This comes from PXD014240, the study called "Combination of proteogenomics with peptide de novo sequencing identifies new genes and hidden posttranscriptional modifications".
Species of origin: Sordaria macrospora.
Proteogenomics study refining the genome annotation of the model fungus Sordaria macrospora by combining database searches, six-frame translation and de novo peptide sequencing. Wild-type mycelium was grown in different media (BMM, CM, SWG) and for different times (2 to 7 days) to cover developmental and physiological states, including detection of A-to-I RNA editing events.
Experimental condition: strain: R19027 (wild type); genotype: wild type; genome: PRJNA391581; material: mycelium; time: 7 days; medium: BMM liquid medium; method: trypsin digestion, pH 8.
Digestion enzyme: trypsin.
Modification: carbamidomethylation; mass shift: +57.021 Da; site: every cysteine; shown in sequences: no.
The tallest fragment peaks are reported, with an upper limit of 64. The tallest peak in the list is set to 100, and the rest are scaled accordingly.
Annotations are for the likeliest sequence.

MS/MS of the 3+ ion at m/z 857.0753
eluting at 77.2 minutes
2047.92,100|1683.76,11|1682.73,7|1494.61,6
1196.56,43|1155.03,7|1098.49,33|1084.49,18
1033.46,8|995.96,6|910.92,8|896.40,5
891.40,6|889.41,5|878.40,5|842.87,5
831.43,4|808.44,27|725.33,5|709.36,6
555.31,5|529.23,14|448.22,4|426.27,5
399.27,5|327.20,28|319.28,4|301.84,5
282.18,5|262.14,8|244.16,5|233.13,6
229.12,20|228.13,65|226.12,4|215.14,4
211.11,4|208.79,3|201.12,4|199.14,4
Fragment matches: 262.14 -> y3, 228.13 -> b2, 327.20 -> b3, 426.27 -> b4, 555.31 -> b5, 831.43 -> b7, 1682.73 -> b14, 2047.92 -> b17, 211.11 -> b2-NH3, 1196.56 -> b20-NH3++, 199.14 -> internal-VV, 201.12 -> internal-VE-CO, 215.14 -> internal-IT, 229.12 -> internal-VE
Peptide candidates:
1. LNVVEFEKDDDTNYHIDFITAA (0.90)
Modifications: none
Elemental formula: C115H169N27O40
Theoretical neutral mass: 2568.2020 Da
Mass error: +0.8 ppm
Share of listed intensity explained: 58%
Protein match: Ubiquitin-activating enzyme E1 1 (SMACR_01774, A0A8S9A3E3)
Organism: Sordaria macrospora
Termini: one end was not made by the enzyme
Order taken from the database: L1-N2, F6-E7, K8-Y14, H15-D17, F18-I19, T20-A22